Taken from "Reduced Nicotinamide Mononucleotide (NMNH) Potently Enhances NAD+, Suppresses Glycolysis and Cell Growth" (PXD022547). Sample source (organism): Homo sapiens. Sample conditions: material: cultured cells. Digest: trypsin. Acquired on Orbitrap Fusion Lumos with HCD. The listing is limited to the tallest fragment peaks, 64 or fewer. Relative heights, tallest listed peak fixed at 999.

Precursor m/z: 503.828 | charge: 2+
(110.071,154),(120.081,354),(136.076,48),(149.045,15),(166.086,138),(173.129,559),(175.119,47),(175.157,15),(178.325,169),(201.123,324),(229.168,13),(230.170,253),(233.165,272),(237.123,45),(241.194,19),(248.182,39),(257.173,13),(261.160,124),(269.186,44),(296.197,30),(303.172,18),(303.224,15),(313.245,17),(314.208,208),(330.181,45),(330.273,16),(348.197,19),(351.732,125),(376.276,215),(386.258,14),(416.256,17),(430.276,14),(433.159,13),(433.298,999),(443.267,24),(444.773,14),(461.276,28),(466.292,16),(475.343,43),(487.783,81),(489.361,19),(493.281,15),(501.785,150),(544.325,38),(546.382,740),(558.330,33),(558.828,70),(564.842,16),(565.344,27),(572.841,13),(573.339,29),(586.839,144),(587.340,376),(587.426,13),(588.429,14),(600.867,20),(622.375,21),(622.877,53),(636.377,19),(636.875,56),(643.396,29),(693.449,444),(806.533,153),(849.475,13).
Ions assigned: 376.28 -> y1 +K(+229.16), 433.30 -> y2 +G, 546.38 -> y3 +L, 693.45 -> y4 +F, 806.53 -> y5 +L, 201.12 -> b2 +SI, 314.21 -> b3 +L, 461.28 -> b4 +F, 296.20 -> b3-H2O, 443.27 -> b4-H2O, 173.13 -> a2, 233.17 -> LF-CO internal, 261.16 -> LF internal, 120.08 -> imm(F), 230.17 -> intact tag
Putative peptide: SILFLGK(+229.16) - 90% / SLLFLGK(+229.16) - 5%
These differ only by I and L, which have the same mass.
PTMs: a TMT 6/10/11-plex tag on K7
Elemental formula: C46[13C]4H84N9[15N]O11
Share of listed intensity explained: 66%
Bond coverage: 5 of 6
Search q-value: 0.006
Residues the ladder does not order: S1-I2